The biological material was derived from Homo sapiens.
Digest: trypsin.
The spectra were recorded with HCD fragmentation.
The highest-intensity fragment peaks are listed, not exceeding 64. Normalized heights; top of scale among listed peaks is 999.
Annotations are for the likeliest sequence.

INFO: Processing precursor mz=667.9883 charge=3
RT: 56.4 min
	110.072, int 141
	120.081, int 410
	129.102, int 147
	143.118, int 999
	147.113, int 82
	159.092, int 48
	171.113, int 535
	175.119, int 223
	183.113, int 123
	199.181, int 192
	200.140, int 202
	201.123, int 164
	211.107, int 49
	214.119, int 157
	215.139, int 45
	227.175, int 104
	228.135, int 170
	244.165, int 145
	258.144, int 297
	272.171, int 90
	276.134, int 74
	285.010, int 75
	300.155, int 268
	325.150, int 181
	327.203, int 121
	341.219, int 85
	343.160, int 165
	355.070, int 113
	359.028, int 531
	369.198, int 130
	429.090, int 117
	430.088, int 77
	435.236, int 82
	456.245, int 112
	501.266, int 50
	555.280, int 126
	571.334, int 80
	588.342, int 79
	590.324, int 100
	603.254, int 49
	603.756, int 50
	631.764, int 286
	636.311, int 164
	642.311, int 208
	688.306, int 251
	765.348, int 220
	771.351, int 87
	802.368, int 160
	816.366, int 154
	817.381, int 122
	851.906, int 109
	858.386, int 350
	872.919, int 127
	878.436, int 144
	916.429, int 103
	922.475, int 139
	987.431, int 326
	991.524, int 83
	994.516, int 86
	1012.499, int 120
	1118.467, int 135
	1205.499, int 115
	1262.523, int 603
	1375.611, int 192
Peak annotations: {"immonium H": 110.072, "a2": 143.118, "immonium W": 159.092, "b2": 171.113, "y1": 175.119, "LL-28 internal": 199.181, "NL-28 internal": 200.140, "VN internal": 214.119, "LL internal": 227.175, "NL internal": 228.135, "LGS internal": 258.144, "b3": 300.155, "EVN-18 internal": 325.150, "VNL internal": 327.203, "NLL internal": 341.219, "EVN internal": 343.160, "y3": 369.198, "IEVN internal": 456.245, "y4": 555.280, "y10^2": 603.254, "y10^2 isotope": 603.756, "y11^2": 631.764, "y5": 642.311, "y12^2": 688.306, "y6": 771.351, "y7": 858.386, "y8": 987.431, "y9": 1118.467, "y10": 1205.499, "y11": 1262.523, "y12": 1375.611}
Likeliest peptide: GIEVNLLGSMESESWGHR via the M+1 peak (very likely, 85%)
Formula: C85H133N25O29S | Protein: KN motif and ankyrin repeat domain-containing protein 4 (KANK4, Q5T7N3) | Protein positions: 431-448 | Protein's organism: Homo sapiens